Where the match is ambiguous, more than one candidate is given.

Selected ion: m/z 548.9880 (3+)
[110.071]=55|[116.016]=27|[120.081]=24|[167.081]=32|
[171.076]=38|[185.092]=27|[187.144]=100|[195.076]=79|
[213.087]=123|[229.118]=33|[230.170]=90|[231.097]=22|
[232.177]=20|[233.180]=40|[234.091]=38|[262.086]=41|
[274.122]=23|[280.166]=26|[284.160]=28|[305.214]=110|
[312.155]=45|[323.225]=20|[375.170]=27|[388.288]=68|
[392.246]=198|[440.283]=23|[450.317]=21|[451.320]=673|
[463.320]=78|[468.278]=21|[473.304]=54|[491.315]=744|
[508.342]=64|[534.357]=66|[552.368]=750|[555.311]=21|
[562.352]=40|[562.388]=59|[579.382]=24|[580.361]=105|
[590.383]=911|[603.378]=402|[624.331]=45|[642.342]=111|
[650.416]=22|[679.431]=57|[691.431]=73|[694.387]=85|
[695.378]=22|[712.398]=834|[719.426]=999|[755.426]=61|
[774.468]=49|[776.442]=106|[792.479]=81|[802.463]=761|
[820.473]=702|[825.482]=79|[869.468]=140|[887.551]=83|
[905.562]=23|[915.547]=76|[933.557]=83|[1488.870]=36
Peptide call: [TMTpro]-SVVETLC[Carbamidomethyl]TK[TMTpro] (99%)
Modifications: a TMTpro tag on the N-terminus, carbamidomethylation on C7 and a TMTpro tag on K9
Theoretical neutral mass: 1643.9413 Da
Bond coverage: 8 of 8
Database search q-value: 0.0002
Labelled peaks: 213.087 is int ET-18, 229.118 is int VE, 231.097 is int ET, 234.091 is int C[Carbamidomethyl]T-28, 262.086 is int C[Carbamidomethyl]T, 274.122 is int LC[Carbamidomethyl], 305.214 is intact tag, 375.170 is int TLC[Carbamidomethyl], 392.246 is b1, 451.320 is y1, 463.320 is a2, 473.304 is b2-18, 491.315 is b2, 534.357 is y2-18, 552.368 is y2, 562.388 is a3, 590.383 is b3, 691.431 is a4, 694.387 is y3-18, 695.378 is y3-17, 712.398 is y3, 719.426 is b4, 792.479 is a5, 802.463 is b5-18, 820.473 is b5, 825.482 is y4, 905.562 is a6, 915.547 is b6-18, 933.557 is b6

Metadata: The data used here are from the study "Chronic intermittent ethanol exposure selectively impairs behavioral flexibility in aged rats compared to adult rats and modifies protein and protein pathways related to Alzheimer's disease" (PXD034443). Material from Rattus norvegicus was analysed. Recorded for this sample: material: hippocampus; time: young adult (8 weeks old at start); tmt mix: ethanol gavage and water gavage rats; fraction: 7. For digestion, trypsin was used. Data were collected on Q Exactive HF.